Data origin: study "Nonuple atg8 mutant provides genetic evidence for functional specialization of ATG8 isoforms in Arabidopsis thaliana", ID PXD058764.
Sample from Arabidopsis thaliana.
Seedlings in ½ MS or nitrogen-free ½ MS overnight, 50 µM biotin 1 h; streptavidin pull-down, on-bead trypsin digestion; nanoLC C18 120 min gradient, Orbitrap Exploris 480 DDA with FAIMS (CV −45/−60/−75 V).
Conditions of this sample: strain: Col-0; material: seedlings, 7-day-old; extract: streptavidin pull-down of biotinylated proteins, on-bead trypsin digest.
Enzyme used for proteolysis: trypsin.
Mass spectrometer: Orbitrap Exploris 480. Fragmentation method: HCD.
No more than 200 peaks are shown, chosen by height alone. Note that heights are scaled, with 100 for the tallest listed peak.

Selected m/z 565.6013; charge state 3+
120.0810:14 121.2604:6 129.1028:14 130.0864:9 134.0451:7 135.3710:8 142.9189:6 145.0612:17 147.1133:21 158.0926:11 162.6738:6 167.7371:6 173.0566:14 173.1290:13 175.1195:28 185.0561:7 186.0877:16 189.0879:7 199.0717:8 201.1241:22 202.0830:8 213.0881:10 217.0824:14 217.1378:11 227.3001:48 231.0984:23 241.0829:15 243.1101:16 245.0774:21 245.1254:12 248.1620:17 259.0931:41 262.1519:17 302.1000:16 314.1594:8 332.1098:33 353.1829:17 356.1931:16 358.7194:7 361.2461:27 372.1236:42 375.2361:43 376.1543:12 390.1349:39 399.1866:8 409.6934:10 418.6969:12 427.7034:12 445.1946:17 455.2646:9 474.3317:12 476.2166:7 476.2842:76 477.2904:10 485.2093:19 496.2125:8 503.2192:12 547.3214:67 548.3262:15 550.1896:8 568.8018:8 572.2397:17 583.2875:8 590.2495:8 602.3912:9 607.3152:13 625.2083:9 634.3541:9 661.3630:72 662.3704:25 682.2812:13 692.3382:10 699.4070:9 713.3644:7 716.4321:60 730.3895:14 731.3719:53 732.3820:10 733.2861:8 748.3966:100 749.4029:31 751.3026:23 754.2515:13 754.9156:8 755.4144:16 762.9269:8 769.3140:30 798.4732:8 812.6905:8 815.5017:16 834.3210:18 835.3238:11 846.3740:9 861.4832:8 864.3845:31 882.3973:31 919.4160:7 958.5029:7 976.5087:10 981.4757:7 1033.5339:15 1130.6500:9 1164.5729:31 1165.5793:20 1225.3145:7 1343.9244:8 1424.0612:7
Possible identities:
* EEMLSEDISNATLSR, probability 99%
PTMs: none | Formula: C68H115N19O29S | Calculated mass: 1693.7829 Da | Intensity explained: 53% | Backbone bonds with an ion: 13 of 14
Peaks accounted for:
y1-NH3	158.0926
int. LS-CO	173.1290
y1	175.1195
int. NA	186.0877
int. SE-CO	189.0879
int. SE-H2O	199.0717
int. LS	201.1241
int. SN	202.0830
int. SE	217.0824
a2	231.0984
b2-H2O	241.0829
int. ED	245.0774
y2-NH3	245.1254
b2	259.0931
y2	262.1519
int. SED	332.1098
b3-H2O	372.1236
y3	375.2361
b3	390.1349
int. LSED	445.1946
y4	476.2842
y4 13C	477.2904
b4-H2O	485.2093
b4	503.2192
y5	547.3214
y5 13C	548.3262
b5-H2O	572.2397
b5	590.2495
y6	661.3630
y6 13C	662.3704
y7-H2O	730.3895
y7-NH3	731.3719
y7-NH3 13C	732.3820
y7	748.3966
y7 13C	749.4029
b7	834.3210
b7 13C	835.3238
y8	861.4832
y9-H2O	958.5029
y9	976.5087